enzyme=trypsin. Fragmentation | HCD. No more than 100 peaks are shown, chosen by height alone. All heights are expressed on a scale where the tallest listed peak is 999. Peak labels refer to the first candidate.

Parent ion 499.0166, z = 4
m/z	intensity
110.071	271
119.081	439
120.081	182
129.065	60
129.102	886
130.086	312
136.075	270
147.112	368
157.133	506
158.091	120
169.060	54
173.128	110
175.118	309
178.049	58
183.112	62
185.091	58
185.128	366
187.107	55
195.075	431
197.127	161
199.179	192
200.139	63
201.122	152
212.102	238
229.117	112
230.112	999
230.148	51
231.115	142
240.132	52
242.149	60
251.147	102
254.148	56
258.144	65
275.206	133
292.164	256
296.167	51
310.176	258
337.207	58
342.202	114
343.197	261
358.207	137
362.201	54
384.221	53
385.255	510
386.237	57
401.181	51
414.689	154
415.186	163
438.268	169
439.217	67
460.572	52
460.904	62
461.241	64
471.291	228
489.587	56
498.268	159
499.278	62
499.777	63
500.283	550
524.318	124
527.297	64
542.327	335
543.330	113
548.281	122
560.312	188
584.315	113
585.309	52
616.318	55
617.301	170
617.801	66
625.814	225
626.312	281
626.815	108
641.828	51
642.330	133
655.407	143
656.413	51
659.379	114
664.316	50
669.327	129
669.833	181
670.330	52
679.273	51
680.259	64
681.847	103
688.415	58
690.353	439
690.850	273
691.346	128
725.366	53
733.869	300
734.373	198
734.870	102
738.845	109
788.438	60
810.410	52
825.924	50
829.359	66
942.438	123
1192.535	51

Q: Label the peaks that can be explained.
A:
immonium H 110.071
y1-H2O 129.102
y1-NH3 130.086
immonium Y 136.075
y1 147.112
b2-H2O 212.102
b2 230.112
b2 isotope 231.115
y2 275.206
b3 343.197
y3 438.268
y11^3+ 460.572
y11^3+ isotope 460.904
y11^3+ 2nd isotope 461.241
y12^3+ 489.587
y8^2+ 527.297
y9^2+ 584.315
b16^3+ 616.318
y10^2+ 641.828
y11-NH3^2+ 681.847
y5 688.415
y11^2+ 690.353
y11^2+ isotope 690.850
y11^2+ 2nd isotope 691.346
y12^2+ 733.869
y12^2+ isotope 734.373
y12^2+ 2nd isotope 734.870
y14^2+ 825.924

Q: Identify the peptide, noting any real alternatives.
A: TQIALSPN[Deamidated]NHEVHIYKK
Confidence: fairly confident
Close rivals: TQIALSPNN[Deamidated]HEVHIYKK, doubtful
Same sequence; the site is what is uncertain.

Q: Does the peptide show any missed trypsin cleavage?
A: No cut occurred after K16, so the count is 1.